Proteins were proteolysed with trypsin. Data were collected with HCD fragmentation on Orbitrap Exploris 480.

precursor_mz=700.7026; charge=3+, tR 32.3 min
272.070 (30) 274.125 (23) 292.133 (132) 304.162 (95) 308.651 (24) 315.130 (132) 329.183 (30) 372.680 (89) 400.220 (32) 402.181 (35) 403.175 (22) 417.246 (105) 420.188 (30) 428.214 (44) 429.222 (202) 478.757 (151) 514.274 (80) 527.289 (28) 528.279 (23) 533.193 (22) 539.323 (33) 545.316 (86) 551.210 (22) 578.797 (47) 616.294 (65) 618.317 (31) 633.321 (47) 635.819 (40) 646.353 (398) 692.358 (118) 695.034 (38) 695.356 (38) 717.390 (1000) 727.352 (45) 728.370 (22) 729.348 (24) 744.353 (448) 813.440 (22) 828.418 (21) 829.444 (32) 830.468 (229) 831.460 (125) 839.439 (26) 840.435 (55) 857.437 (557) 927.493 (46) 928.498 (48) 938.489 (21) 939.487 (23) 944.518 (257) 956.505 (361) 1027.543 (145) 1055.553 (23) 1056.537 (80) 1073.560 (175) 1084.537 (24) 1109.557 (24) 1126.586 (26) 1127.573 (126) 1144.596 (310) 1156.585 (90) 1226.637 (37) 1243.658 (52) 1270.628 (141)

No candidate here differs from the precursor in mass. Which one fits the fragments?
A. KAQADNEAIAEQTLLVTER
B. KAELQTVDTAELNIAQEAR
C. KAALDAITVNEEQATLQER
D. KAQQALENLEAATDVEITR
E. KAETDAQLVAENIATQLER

The peptide is KAETDAQLVAENIATQLER (E). Series b and y, matched ions: 1 for A, 1 for B, 4 for C, 1 for D and 25 for E.

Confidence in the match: 99%
Ion assignments: 304.162 (y2) | 417.246 (y3) | 646.353 (y5) | 717.390 (y6) | 830.468 (y7) | 944.518 (y8) | 1073.560 (y9) | 1144.596 (y10) | 1243.658 (y11) | 329.183 (b3) | 616.294 (b6) | 308.651 (b6++) | 744.353 (b7) | 372.680 (b7++) | 857.437 (b8) | 429.222 (b8++) | 956.505 (b9) | 478.757 (b9++) | 1027.543 (b10) | 514.274 (b10++) | 1156.585 (b11) | 578.797 (b11++) | 1270.628 (b12) | 635.819 (b12++) | 692.358 (b13++) | 400.220 (y3-NH3) | 527.289 (y4-H2O) | 528.279 (y4-NH3) | 813.440 (y7-NH3) | 927.493 (y8-NH3) | 1055.553 (y9-H2O) | 1056.537 (y9-NH3) | 1126.586 (y10-H2O) | 1127.573 (y10-NH3) | 1226.637 (y11-NH3) | 938.489 (b9-H2O) | 939.487 (b9-NH3) | 829.444 (a8) | 695.034 (p-NH3+++) | 315.130 (int(DAQ)) | 428.214 (int(DAQL)) | 928.498 (y8-NH3 13C)